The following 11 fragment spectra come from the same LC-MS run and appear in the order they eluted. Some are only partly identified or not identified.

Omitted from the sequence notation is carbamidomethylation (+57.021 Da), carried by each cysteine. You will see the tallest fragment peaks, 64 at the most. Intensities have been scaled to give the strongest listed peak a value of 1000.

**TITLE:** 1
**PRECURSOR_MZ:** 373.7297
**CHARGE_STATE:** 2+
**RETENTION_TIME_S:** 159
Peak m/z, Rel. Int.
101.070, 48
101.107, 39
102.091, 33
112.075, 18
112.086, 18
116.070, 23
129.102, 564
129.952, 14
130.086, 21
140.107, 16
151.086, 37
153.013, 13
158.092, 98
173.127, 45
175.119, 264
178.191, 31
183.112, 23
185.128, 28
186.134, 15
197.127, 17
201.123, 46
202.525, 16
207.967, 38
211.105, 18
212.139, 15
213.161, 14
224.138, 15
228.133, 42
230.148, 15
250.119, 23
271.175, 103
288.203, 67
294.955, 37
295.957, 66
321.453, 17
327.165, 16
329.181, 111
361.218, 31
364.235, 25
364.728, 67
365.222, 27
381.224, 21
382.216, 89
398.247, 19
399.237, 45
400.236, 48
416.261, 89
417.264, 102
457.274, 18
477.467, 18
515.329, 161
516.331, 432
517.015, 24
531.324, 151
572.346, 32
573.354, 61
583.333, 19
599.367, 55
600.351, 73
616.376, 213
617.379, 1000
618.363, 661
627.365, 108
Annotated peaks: none made
Peptide call: none found

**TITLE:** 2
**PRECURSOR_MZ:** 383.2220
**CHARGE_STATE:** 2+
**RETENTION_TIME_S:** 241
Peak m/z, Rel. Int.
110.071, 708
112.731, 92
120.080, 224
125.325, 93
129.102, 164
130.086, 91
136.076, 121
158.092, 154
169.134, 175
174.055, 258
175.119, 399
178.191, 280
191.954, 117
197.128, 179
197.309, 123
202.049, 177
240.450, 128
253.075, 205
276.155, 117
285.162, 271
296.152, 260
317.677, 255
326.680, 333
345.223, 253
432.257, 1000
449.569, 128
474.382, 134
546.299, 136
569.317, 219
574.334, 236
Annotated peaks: none made
Peptide call: unidentified

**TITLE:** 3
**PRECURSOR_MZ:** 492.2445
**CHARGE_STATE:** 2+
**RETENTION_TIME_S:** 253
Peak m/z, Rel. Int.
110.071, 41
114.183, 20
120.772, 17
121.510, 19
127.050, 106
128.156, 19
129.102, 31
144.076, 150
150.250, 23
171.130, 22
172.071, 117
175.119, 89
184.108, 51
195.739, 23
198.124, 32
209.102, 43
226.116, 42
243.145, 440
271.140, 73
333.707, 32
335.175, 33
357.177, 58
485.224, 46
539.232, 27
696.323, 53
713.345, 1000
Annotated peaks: none made
Peptide call: no confident match

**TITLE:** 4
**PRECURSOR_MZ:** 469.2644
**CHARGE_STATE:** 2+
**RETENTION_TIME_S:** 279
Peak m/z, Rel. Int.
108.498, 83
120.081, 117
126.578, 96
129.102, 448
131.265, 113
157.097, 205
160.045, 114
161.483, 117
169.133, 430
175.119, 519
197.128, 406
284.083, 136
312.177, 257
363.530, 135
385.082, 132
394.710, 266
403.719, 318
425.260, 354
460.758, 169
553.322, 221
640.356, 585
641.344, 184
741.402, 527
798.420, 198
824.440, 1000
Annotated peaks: none made
Peptide call: none found

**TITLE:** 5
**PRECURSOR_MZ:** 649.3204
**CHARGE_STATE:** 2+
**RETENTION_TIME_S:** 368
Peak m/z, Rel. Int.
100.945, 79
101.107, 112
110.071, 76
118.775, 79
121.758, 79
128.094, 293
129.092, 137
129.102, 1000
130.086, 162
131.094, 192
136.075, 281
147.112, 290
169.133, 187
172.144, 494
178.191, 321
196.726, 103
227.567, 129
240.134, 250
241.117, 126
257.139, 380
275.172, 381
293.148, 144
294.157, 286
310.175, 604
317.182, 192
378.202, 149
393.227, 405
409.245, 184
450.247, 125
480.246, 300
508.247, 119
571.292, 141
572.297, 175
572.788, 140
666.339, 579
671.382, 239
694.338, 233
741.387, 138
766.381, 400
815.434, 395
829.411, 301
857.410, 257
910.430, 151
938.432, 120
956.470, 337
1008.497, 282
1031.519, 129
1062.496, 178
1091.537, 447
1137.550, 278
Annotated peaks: none made
Peptide call: not identified

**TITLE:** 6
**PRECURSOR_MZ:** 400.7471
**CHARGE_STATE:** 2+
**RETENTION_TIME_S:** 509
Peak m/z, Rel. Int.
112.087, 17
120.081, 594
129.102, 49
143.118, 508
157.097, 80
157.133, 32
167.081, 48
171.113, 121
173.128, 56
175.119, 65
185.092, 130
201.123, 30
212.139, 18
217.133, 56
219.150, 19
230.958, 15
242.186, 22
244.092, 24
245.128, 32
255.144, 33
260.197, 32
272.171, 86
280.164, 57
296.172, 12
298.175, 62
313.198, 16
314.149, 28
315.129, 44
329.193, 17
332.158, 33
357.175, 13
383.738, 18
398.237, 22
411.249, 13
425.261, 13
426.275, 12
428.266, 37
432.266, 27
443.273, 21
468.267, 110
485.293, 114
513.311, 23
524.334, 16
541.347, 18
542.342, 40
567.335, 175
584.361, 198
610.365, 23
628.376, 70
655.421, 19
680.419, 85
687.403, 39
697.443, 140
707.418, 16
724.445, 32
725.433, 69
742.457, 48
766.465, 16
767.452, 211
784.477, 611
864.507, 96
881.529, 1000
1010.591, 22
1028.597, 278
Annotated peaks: none made
Peptide call: no reliable match

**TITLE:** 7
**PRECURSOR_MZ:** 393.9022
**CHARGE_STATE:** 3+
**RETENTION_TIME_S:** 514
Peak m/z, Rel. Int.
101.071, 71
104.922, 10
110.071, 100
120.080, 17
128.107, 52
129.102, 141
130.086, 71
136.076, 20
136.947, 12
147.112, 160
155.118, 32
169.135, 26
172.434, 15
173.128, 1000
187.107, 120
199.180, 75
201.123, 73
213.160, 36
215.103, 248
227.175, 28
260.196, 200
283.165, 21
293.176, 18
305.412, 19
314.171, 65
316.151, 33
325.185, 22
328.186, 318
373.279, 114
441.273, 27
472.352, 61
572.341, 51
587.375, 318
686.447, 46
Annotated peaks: none made
Peptide call: no confident match

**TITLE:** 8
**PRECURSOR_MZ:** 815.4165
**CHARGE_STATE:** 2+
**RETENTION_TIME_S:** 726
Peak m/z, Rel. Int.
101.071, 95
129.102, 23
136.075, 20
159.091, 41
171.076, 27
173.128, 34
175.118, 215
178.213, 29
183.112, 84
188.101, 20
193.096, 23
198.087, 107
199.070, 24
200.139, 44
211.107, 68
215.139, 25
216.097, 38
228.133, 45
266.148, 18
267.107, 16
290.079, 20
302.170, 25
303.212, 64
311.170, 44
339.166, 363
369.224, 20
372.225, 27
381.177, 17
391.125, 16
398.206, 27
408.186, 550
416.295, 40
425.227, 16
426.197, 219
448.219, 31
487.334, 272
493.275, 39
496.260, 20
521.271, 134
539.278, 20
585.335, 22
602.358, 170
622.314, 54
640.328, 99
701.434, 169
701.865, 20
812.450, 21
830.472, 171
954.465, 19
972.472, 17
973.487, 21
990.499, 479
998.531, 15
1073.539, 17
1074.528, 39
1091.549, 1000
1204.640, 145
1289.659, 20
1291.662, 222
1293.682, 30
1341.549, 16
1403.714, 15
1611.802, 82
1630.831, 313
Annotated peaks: none made
Peptide call: no reliable match

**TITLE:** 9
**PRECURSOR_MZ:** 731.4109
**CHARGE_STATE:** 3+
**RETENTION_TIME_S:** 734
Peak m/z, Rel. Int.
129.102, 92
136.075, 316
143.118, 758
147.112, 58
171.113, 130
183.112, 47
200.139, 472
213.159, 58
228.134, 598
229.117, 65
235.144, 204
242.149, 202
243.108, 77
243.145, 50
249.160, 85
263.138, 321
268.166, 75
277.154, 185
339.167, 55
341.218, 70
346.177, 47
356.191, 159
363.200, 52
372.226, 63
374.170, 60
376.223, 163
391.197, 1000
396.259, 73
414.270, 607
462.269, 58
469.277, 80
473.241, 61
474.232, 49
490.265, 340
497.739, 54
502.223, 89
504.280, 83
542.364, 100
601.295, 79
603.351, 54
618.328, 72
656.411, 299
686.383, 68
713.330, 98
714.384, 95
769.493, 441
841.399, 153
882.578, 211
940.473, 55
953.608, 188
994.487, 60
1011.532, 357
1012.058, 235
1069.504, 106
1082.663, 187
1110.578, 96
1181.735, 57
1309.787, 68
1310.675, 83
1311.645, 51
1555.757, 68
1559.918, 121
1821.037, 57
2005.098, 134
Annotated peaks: none made
Peptide call: unassigned

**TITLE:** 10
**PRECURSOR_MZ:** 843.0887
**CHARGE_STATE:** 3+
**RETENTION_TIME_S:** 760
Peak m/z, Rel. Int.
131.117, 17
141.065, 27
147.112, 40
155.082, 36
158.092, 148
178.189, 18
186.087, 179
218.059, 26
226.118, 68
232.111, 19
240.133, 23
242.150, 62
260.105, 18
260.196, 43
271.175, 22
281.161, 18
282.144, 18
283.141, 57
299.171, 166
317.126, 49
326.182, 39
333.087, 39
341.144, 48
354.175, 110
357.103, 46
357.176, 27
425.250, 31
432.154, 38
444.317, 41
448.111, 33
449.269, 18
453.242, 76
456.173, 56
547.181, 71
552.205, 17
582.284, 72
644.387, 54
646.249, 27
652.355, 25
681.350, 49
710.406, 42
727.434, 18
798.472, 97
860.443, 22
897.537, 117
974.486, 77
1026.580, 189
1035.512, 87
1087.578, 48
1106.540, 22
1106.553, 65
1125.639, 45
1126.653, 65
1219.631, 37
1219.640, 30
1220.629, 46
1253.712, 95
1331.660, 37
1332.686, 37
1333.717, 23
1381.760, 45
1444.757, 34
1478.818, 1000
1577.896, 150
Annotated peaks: none made
Peptide call: unassigned

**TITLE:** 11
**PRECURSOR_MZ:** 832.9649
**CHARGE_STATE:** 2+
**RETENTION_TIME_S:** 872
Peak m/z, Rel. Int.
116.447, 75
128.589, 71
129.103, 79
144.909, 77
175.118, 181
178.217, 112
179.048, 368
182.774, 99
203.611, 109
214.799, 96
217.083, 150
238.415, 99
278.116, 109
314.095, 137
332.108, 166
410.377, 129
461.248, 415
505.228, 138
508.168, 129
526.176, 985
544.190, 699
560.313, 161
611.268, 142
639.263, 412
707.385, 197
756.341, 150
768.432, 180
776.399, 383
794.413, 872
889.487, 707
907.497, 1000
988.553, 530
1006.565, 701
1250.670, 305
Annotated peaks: none made
Peptide call: no peptide assigned

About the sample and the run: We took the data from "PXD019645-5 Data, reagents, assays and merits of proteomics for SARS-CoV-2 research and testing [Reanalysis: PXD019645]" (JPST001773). Peptides were produced with trypsin as the protease. Which instrument? Orbitrap Fusion Lumos.